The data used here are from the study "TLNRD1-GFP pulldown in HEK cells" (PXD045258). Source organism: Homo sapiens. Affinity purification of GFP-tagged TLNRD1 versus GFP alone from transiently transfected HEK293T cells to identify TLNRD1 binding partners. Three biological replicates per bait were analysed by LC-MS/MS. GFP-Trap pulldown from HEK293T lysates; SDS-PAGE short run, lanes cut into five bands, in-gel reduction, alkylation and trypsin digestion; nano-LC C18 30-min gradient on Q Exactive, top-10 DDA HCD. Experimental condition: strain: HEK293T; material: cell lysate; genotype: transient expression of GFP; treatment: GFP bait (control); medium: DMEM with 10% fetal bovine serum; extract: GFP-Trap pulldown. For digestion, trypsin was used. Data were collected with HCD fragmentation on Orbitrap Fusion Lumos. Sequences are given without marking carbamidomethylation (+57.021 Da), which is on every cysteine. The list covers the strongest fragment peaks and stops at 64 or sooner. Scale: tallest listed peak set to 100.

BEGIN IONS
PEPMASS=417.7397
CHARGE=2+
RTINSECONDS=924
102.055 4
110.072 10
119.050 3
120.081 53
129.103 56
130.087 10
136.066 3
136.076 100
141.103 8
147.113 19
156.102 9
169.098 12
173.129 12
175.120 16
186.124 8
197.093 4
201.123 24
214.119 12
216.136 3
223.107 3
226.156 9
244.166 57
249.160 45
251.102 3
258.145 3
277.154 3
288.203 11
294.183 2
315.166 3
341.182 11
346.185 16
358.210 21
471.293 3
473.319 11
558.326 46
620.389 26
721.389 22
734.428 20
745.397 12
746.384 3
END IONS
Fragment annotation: 136.076 [immonium Y], 244.166 [y2], 129.103 [y1-18], 558.326 [y5], 249.160 [a2], 201.123 [SI internal], 721.389 [y6], 358.210 [y3], 147.113 [y1], 173.129 [SI-28 internal], 341.182 [y3-17], 130.087 [y1-17], 226.156 [y2-18], 471.293 [y4], 277.154 [b2], 251.102 [YS internal], 315.166 [SIN internal], 223.107 [YS-28 internal]
Peptide candidates:
  IYSINPK | 0.99
Mods: none | Explained intensity: 64% | Bonds covered: 6 of 6 | Protein's organism: Homo sapiens